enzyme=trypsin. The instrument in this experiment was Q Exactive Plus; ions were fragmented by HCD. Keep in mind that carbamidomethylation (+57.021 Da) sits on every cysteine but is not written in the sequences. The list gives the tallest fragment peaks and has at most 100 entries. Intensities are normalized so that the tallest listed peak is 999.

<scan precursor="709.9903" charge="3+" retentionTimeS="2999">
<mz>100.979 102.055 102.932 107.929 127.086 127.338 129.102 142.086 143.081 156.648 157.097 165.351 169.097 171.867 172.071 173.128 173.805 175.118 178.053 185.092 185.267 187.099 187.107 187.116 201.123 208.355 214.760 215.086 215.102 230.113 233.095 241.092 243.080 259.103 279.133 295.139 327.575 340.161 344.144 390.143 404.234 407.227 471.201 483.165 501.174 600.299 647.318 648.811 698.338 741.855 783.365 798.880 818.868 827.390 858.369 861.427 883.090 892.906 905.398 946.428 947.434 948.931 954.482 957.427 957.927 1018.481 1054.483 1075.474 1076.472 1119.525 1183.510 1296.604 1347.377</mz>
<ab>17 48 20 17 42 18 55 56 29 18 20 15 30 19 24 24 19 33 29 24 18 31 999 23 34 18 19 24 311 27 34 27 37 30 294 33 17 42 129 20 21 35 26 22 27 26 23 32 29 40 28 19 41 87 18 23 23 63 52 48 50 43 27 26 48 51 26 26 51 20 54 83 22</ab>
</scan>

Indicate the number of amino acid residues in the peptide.
A total of 18 residues.

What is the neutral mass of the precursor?
2126.949 Da; that is (m/z − 1.00728) times 3.

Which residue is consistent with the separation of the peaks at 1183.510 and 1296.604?
Here the gap is 113.094, a match for leucine or isoleucine (L/I) with its residue mass of 113.084.

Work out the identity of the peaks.
y2	279.133
y3	407.227
y8	1054.483
y9	1183.510
y10	1296.604
y10(2+)	648.811
y11(2+)	698.338
y12(2+)	741.855
y13(2+)	798.880
y14(2+)	827.390
y15(2+)	892.906
y16(2+)	957.427
b2	215.102
b3	344.144
y9-64	1119.525
y14-17(2+)	818.868
y16-17(2+)	948.931
a2	187.107
GN internal	172.071
GNS-18 internal	241.092
GNS internal	259.103
MGNS internal	390.143
M[+15.9949]KK internal	404.234
E immonium	102.055
y16(2+) M+1	957.927

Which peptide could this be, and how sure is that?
{"DVEMGNSVIEENEM[+15.9949]KKPY": 0.99}

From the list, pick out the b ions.
b2 and b3.